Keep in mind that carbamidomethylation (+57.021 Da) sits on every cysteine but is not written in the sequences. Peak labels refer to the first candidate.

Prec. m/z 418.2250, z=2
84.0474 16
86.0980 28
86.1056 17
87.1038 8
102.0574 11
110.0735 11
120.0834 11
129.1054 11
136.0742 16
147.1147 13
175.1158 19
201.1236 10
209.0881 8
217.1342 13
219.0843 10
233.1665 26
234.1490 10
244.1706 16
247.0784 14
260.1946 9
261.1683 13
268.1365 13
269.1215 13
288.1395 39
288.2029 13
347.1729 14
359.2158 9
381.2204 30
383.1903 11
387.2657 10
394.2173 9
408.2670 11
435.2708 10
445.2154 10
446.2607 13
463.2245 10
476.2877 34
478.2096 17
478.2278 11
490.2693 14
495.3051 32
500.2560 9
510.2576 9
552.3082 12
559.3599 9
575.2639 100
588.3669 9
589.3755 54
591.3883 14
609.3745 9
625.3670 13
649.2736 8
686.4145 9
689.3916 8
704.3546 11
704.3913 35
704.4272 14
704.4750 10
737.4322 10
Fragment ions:
ion	m/z
y1 +R	175.1158
y2 +L	288.2029
y4 +ST	476.2877
y5 +I	589.3755
y6 +D	704.3913
b2 +MD	247.0784
a2	219.0843
immonium L/I	86.0980
Ranking:
1) MDISTLR [0.98]
Modifications: none
Calculated monoisotopic mass: 834.4269 Da
Precursor mass error: +10.2 ppm
Share of listed intensity explained: 22%
Cleavages seen: 5 of 6
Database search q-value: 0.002
Source protein: SH3 and PX domain-containing protein 2A (SH3PXD2A, Q5TCZ1)
Residues: 773-779
Species: Homo sapiens
Residues the ladder does not order: S4-T5

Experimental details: Source species: Homo sapiens. Proteins were cut into peptides with trypsin. What were the spectra measured on? TripleTOF 5600.